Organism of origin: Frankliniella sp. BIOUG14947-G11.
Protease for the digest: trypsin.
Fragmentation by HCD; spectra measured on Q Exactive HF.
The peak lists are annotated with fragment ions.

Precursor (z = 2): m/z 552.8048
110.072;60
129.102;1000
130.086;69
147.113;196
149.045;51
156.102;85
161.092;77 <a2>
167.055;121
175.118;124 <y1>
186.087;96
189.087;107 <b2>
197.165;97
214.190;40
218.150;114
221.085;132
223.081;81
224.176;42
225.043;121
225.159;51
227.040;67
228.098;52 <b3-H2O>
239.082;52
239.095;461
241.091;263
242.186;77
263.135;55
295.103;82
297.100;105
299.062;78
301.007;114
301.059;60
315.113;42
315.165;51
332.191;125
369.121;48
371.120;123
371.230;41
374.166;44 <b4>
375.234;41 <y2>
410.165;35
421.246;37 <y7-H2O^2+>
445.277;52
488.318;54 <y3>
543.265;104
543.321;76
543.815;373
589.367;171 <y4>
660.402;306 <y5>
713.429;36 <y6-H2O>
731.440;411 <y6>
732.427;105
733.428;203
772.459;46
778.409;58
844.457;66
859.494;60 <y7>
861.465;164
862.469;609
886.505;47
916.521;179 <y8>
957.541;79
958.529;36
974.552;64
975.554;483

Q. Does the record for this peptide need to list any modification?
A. Reportable modification: yes; lactylation on K9.

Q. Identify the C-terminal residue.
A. R = arginine.

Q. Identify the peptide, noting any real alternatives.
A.
- TSGQAATLK(lac)R [90%]

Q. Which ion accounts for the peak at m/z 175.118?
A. m/z 175.118 is y1: the last residue (R), charge 1+.